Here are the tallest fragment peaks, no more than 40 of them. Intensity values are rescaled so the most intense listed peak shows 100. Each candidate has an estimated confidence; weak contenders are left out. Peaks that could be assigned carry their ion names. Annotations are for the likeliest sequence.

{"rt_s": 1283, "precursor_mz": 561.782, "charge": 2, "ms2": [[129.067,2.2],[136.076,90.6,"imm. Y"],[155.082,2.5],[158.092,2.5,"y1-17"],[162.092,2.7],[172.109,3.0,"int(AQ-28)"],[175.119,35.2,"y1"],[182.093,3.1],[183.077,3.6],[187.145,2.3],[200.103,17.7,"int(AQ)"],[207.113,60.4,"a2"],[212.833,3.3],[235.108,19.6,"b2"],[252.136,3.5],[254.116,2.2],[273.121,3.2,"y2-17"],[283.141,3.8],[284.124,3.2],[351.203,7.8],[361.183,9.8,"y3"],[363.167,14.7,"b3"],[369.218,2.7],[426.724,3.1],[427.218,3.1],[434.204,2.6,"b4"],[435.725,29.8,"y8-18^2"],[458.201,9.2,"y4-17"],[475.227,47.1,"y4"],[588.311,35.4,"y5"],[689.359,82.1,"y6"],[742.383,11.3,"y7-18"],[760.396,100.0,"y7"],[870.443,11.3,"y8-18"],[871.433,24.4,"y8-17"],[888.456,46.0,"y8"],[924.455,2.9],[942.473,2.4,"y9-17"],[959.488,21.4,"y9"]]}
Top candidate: YAQATINADR
Match confidence: near certain
Molecular formula: C47H75N15O17
Monoisotopic mass: 1121.5465 Da
Cleavages seen: 8 of 9
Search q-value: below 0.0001
Source protein: Lytic murein transglycosylase, hypothetical (BruAb1_1807, Q57B61)
Protein positions: 68-77
Species: Brucella abortus
Order not fixed by the main ion series: A8-D9

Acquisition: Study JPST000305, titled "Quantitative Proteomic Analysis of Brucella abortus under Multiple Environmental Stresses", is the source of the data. Organism: Brucella abortus. Recorded for this sample: strain: 104-M; material: cells. Digestion: trypsin. Instrument | Q Exactive.